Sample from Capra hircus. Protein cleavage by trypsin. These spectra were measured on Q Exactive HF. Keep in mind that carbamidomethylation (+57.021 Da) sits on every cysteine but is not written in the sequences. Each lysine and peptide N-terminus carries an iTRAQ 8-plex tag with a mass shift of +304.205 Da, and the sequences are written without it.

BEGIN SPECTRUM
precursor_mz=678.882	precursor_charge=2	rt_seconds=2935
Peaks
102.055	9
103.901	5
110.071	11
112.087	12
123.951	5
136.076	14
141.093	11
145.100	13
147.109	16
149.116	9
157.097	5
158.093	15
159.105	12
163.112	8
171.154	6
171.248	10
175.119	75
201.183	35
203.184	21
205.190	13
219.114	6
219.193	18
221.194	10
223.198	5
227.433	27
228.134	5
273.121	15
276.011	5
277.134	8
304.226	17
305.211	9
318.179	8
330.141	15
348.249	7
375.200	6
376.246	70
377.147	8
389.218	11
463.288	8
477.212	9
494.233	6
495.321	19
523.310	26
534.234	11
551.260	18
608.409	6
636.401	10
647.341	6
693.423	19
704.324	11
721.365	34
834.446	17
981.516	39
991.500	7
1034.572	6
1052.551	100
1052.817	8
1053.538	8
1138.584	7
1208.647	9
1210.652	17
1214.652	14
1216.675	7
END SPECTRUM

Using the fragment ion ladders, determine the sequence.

With m/z 678.882 and charge 2+, the precursor has a neutral mass of 1355.749 Da.

y series, read from the C-terminus, beginning at water plus a proton (19.018):
y1 175.119: +156.101 = R
y 494.233: +319.114 = an unread stretch
y 551.260: +57.027 = G
y 721.365: +170.105 = perhaps A + V, or G + L/I (order unknown)
y 834.446: +113.081 = L/I
y 981.516: +147.070 = F
MH+ exceeds the last y ion by 375.24, corresponding to A with the terminal +304.21

The b series goes from the N-terminus, and its starting value is a proton (1.007):
b1 376.246: +375.239 = A with the terminal +304.21
b2 523.310: +147.064 = F
b3 636.401: +113.091 = L/I
b4 693.423: +57.022 = G

The complement of y 551.260 lies 113.08 from b 693.423: L/I

Result: AFLGLG<gap 319.114>R, incomplete where a mass is shown. I and L are not distinguished.

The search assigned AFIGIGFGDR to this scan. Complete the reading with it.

319.114 Da is FGD, whose residues add up to 319.117.
The whole peptide comes to 1355.750 Da, against 1355.749 measured.

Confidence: 0.99
Peak labels:
  112.087 imm. R-NH3
  158.093 y1-NH3
  175.119 y1
  228.134 int. GIG
  273.121 y2-NH3
  305.211 cleaved tag
  318.179 int. FIG
  330.141 y3-NH3
  348.249 a1
  375.200 int. GIGF
  376.246 b1
  377.147 int. GFGD
  477.212 y4-NH3
  494.233 y4
  495.321 a2
  523.310 b2
  534.234 y5-NH3
  551.260 y5
  608.409 a3
  636.401 b3
  693.423 b4
  704.324 y7-NH3
  721.365 y7
  834.446 y8
  981.516 y9